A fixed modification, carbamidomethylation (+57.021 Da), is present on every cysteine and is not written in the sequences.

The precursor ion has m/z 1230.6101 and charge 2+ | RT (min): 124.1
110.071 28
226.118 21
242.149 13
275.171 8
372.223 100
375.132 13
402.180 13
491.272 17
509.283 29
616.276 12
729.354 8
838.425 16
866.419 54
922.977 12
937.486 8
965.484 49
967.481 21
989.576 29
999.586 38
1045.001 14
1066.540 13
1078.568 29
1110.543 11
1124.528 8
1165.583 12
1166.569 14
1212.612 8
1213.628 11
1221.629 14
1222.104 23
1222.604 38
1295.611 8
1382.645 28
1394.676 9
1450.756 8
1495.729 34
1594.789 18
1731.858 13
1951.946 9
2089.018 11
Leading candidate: LQCVDLHVISNDVCAQVHPQK - confident
PTMs: only the fixed ones; Molecular formula: C104H170N32O33S2; Calculated mass: 2459.2049 Da; Matched intensity: 82%; Bond coverage: 13 of 20; From protein: Prostate-specific antigen (KLK3, P07288); Taxon: Homo sapiens
Fragment annotation: 110.07 [Imm-H]; 226.12 [int PQ]; 242.15 [b2]; 275.17 [y2]; 372.22 [y3]; 375.13 [int CVD]; 402.18 [b3]; 491.27 [y4-H2O]; 509.28 [y4]; 616.28 [b5]; 729.35 [b6]; 838.43 [a7]; 866.42 [b7]; 922.98 [y16^2+]; 937.49 [a8]; 965.48 [b8]; 967.48 [y8]; 1045.00 [b18^2+]; 1066.54 [y9]; 1078.57 [b9]; 1222.10 [parent-NH3^2+]; 1222.60 [parent-NH3^2+ isotope]; 1295.61 [y11]; 1382.65 [y12]; 1394.68 [b12]; 1495.73 [y13]; 1594.79 [y14]; 1731.86 [y15]; 1951.95 [b17]; 2089.02 [b18]

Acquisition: Sample origin: Homo sapiens. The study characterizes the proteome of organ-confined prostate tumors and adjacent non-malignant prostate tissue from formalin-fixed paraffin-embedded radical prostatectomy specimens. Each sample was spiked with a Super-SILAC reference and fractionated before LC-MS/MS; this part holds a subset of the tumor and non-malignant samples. Recorded for this sample: material: prostate tissue (FFPE radical prostatectomy); extract: whole cell protein extract, SAX fractionated; method: Super-SILAC spike-in reference, Q Exactive. Digested with trypsin. Fragmentation = HCD.